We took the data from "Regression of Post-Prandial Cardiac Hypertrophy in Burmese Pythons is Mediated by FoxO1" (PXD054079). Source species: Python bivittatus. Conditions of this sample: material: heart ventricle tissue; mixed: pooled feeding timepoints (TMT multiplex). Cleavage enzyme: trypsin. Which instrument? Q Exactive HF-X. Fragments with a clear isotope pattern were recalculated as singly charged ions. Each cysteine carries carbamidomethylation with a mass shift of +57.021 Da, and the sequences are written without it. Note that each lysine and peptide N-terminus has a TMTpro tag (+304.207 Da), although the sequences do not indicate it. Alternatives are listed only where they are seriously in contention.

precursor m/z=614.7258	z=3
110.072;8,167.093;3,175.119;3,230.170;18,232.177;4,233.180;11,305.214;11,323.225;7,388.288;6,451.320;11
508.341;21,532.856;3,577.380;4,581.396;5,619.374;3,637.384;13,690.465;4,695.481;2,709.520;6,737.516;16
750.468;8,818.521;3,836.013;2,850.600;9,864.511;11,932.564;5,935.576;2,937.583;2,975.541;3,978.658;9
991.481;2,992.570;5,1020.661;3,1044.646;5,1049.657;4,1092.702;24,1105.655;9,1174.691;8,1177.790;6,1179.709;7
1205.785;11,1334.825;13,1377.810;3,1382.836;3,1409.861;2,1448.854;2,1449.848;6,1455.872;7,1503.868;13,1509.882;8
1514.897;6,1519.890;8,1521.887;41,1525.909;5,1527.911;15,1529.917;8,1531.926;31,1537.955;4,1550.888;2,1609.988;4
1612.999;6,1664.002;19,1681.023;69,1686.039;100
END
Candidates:
  KLQNLEGK, probability 0.99
Mods: only the fixed ones; Elemental formula: C64[13C]21H147N15[15N]6O22; Monoisotopic mass: 1841.1556 Da; Precursor mass error: -0.0 ppm; Taxon: Python bivittatus
Interpreted peaks:
* 451.320 = y1
* 508.341 = y2
* 637.384 = y3
* 750.468 = y4
* 864.511 = y5
* 992.570 = y6
* 1105.655 = y7
* 737.516 = b1
* 850.600 = b2
* 978.658 = b3
* 1092.702 = b4
* 1205.785 = b5
* 1334.825 = b6
* 619.374 = y3-H2O
* 975.541 = y6-NH3
* 709.520 = a1
* 1177.790 = a5
* 305.214 = intact tag